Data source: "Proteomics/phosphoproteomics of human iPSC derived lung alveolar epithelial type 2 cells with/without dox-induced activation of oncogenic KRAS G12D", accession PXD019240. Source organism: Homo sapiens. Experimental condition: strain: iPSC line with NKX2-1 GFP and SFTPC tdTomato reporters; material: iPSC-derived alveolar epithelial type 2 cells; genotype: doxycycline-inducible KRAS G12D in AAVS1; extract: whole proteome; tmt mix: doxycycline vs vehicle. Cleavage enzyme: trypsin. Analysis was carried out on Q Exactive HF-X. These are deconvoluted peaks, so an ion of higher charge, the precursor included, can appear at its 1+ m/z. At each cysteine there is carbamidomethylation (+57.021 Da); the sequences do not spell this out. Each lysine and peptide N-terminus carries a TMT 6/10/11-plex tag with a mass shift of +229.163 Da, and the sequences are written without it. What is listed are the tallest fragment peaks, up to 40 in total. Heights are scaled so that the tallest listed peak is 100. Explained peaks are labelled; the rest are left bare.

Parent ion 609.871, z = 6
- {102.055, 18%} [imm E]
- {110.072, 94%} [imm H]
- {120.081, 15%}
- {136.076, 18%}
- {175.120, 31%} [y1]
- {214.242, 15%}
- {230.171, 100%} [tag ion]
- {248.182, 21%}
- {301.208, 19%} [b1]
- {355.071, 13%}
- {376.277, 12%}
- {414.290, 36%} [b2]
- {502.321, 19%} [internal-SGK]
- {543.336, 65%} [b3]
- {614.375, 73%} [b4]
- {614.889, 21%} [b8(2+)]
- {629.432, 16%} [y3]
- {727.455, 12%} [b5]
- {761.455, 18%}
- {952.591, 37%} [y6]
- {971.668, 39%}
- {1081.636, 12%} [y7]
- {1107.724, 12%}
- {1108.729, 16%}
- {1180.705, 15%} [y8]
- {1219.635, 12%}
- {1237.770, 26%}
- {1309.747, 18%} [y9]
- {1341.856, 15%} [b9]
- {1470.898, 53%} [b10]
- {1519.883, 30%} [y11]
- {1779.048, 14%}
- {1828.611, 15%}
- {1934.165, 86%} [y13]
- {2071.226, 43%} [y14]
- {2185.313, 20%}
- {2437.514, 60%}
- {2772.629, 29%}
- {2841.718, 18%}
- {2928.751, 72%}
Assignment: AIEALSGKIELHGKPIEVEHSVPKR
Certainty: 99%
Alternatives: nothing close
Cleavages seen: 17 of 24 | Protein match: Insulin-like growth factor 2 mRNA-binding protein 3 (IGF2BP3, O00425) | Position in protein: 53-77 | Neutral mass: 3653.182 Da